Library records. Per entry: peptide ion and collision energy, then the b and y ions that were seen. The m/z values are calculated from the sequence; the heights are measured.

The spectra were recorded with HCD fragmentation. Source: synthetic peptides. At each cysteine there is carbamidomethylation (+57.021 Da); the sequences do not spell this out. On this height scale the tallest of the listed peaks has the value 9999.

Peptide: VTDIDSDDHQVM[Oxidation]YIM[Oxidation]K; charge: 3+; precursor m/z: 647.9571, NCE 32
147.113 (2400) y1,
201.123 (9999) b2,
294.148 (6498) y2,
316.150 (3300) b3,
407.232 (1600) y3,
541.262 (600) y8++,
570.296 (1100) y4,
598.776 (900) y9++,
656.289 (500) y10++,
699.805 (2300) y11++,
717.331 (1500) y5,
757.319 (3798) y12++,
813.861 (2800) y13++,
816.399 (900) y6,
871.374 (5600) y14++,
898.379 (300) b15++,
921.898 (3999) y15++,
944.458 (700) y7,
1081.517 (300) y8,
1126.465 (600) b10,
1196.544 (300) y9,
1513.630 (300) y12

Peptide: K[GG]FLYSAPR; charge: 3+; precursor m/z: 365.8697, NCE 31
136.589 (200) y2++,
175.119 (1800) y1,
272.172 (3100) y2,
297.156 (200) y5++,
343.209 (1800) y3,
390.214 (1600) b2,
430.241 (9999) y4,
503.298 (3100) b3,
593.304 (6601) y5,
666.361 (100) b4,
706.388 (700) y6,
853.457 (200) y7

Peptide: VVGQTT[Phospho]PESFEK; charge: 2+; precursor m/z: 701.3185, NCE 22
147.113 (1600) y1,
199.144 (5698) b2,
256.166 (700) b3,
276.155 (1100) y2,
384.224 (2600) b4,
510.256 (800) y4,
573.739 (1400) y9++,
602.250 (8900) y10++,
651.784 (3798) y11++,
666.286 (900) b6,
736.351 (6098) y6,
1018.413 (4799) y8,
1203.493 (9999) y10,
1255.524 (700) b11

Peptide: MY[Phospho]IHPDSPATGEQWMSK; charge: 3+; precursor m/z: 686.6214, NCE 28
147.113 (4199) y1,
234.145 (3100) y2,
365.185 (2800) y3,
375.077 (2600) b2,
419.154 (3999) b6++,
462.670 (5600) b7++,
511.196 (5497) b8++,
546.715 (2199) b9++,
551.265 (4099) y4,
567.766 (3601) y10++,
597.238 (3300) b10++,
625.220 (7499) b4,
679.323 (1500) y5,
717.322 (1300) y13++,
808.366 (1400) y6,
837.300 (2600) b6,
865.387 (9599) y7,
924.332 (5497) b7,
963.908 (1400) y16++,
966.435 (9999) y8,
1037.472 (2800) y9,
1092.422 (4299) b9,
1134.525 (2500) y10

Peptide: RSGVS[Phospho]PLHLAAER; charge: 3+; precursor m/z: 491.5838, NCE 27
175.119 (1600) y1,
244.140 (200) b2,
348.693 (8398) y6++,
375.199 (1300) y3,
400.230 (1100) b4,
405.235 (300) y7++,
446.236 (7201) y4,
453.761 (5800) y8++,
457.716 (4799) b8++,
514.258 (1000) b9++,
549.776 (700) b10++,
559.320 (9999) y5,
567.229 (500) b5,
585.295 (300) b11++,
649.816 (300) b12++,
696.379 (3601) y6,
777.365 (1999) b7,
809.463 (300) y7,
914.424 (200) b8

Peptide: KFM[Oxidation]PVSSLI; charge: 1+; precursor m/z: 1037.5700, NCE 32
245.186 (500) y2,
276.171 (600) b2,
419.250 (800) y4,
423.206 (6699) b3,
520.259 (400) b4,
615.371 (9999) y6,
619.327 (4799) b5,
706.359 (1700) b6,
762.407 (1400) y7,
793.391 (1899) b7,
906.475 (3401) b8

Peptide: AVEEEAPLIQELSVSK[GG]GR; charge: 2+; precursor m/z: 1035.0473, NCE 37
171.113 (2199) b2,
175.119 (900) y1,
232.140 (800) y2,
300.155 (1400) b3,
429.198 (800) b4,
474.278 (500) y3,
558.241 (600) b5,
561.310 (1899) y4,
629.278 (300) b6,
660.379 (900) y5,
726.330 (400) b7,
747.411 (2900) y6,
860.495 (2800) y7,
989.537 (2900) y8,
1117.596 (5497) y9,
1230.680 (2500) y10,
1343.764 (700) y11,
1440.817 (9999) y12,
1511.854 (1400) y13,
1640.897 (600) y14